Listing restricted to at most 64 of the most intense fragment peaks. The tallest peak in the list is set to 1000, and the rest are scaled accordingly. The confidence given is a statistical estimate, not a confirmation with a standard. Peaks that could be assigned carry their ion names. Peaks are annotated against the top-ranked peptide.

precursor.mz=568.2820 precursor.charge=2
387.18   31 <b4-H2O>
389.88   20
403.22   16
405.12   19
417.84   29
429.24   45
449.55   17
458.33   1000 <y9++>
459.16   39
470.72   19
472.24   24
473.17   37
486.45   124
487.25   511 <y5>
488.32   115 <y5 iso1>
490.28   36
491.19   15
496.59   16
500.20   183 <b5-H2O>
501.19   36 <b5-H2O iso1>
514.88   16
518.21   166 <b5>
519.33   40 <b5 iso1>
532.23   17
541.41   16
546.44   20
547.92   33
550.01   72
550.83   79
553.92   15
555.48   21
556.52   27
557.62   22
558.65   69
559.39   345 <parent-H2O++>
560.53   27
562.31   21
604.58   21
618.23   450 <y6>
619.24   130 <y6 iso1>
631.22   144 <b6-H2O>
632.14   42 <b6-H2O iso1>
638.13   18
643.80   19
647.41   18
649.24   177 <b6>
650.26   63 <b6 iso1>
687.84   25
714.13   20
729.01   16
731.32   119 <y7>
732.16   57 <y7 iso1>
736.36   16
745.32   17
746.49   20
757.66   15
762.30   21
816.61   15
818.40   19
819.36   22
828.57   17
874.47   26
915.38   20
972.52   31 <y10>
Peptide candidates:
1) YGPSLMPGGTR (0.99)
Calculated monoisotopic mass: 1134.5492 Da; Backbone bonds with an ion: 5 of 10; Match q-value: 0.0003; Neutral mass: 1134.549 Da; Order not fixed by the main ion series: P3-S4, P7-R11

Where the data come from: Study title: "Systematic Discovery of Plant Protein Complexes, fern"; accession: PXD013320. In terms of species, the sample is from Ceratopteris richardii. Sample details: run type: fraction series; material: frond extract; extract: native extract, size exclusion chromatography. Peptides were generated by digestion with trypsin. The data come from Orbitrap Fusion. Low-resolution MS/MS; allow 0.5 m/z on fragment masses.